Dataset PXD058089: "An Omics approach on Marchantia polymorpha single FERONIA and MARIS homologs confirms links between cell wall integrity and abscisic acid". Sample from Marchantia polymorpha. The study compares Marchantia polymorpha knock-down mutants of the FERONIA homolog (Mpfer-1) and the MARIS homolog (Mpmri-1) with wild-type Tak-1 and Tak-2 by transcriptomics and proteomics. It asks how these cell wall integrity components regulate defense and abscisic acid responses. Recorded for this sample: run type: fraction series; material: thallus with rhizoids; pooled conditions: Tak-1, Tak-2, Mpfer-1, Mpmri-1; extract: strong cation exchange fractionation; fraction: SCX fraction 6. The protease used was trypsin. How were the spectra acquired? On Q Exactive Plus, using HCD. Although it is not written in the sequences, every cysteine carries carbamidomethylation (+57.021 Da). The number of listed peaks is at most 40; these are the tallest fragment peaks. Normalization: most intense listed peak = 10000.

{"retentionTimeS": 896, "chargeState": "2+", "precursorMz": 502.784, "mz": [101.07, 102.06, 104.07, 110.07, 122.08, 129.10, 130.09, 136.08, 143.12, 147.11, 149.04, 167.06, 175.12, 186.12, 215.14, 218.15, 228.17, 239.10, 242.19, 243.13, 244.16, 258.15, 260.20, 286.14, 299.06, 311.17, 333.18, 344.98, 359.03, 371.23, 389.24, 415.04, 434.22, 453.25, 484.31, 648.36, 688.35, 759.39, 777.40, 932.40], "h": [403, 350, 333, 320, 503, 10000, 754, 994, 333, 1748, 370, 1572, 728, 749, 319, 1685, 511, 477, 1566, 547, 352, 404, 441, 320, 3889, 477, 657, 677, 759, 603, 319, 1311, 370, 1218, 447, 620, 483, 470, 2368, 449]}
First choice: VKETLTN(deam)AK
Chance of being right: 0.99
Other possibilities: none
Formula: C43H77N11O16; Calculated monoisotopic mass: 1003.5550 Da; Share of listed intensity explained: 51%; Precursor neutral mass: 1003.553 Da
Annotation:
m/z 102.06: immonium E
m/z 129.10: y1-H2O
m/z 130.09: y1-NH3
m/z 147.11: y1
m/z 218.15: y2
m/z 228.17: b2
m/z 333.18: y3
m/z 434.22: y4
m/z 453.25: y8++
m/z 648.36: y6
m/z 759.39: y7-H2O
m/z 777.40: y7